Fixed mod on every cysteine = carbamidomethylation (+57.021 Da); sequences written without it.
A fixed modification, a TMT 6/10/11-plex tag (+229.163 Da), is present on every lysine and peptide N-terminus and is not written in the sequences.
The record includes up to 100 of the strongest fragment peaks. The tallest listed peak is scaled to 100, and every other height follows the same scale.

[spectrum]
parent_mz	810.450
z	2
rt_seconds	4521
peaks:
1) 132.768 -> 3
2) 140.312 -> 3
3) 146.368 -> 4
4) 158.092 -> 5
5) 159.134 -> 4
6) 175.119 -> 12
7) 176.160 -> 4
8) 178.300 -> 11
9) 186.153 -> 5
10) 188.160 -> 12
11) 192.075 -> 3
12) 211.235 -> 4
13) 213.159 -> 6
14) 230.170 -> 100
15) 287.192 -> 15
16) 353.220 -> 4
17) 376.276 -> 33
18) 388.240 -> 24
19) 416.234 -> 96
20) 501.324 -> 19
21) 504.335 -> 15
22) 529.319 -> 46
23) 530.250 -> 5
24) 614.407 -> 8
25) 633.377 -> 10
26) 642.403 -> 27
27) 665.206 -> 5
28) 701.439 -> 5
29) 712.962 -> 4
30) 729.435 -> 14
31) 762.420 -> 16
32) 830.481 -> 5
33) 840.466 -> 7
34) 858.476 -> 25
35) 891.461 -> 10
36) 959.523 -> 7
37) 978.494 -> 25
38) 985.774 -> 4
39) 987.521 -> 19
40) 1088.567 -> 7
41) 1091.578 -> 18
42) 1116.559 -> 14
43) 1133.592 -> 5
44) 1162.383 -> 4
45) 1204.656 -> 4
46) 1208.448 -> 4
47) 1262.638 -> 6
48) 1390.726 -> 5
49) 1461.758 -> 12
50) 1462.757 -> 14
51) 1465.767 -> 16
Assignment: GEILSEEEQK (99%)
Modified residues: only the fixed ones
Calculated monoisotopic mass: 1618.8820 Da
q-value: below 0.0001
Protein: Choline/ethanolamine kinase (Chkb, O55229)
Location: 323-332
Precursor neutral mass: 1618.885 Da
Order not fixed by the main ion series: none
Interpreted peaks:
| m/z | ion |
|---|---|
| 230.170 | tag ion |
| 416.234 | b2 |
| 529.319 | b3 |
| 376.276 | y1 |
| 642.403 | b4 |
| 858.476 | b6 |
| 978.494 | y6 |
| 388.240 | a2 |
| 987.521 | b7 |
| 501.324 | a3 |
| 1091.578 | y7 |
| 762.420 | y4 |
| 287.192 | b1 |
| 504.335 | y2 |
| 729.435 | b5 |
| 1116.559 | b8 |
| 633.377 | y3 |
| 891.461 | y5 |
| 614.407 | a4 |
| 840.466 | b6-H2O |
| 959.523 | a7 |
| 1088.567 | a8 |
| 830.481 | a6 |
| 701.439 | a5 |
| 1204.656 | y8 |

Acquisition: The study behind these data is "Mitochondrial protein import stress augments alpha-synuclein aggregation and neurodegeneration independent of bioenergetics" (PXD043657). Source species: Mus musculus. The protease used was trypsin. Instrument | Orbitrap Fusion Lumos.